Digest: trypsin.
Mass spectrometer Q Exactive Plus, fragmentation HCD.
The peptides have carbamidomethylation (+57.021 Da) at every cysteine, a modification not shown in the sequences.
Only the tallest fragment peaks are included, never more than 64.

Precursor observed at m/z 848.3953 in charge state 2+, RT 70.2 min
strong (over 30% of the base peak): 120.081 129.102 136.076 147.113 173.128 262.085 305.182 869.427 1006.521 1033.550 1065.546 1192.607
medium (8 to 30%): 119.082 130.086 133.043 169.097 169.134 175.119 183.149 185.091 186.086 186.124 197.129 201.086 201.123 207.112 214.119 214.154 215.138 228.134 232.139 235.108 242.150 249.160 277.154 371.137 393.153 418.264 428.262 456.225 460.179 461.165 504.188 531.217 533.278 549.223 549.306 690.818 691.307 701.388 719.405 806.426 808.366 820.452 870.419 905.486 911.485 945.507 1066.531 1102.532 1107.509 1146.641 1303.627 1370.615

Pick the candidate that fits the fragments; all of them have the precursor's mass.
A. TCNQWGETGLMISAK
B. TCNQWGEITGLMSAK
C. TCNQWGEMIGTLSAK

TCNQWGETGLMISAK, option A.

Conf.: 99%
Labelled peaks:
147.113  y1
305.182  y3
418.264  y4
549.306  y5
719.405  y7
820.452  y8
1006.521  y10
1192.607  y11
262.085  b2
504.188  b4
129.102  y1-H2O
130.086  y1-NH3
201.123  y2-NH3
1303.627  y12-NH3
133.043  imm. C(cam)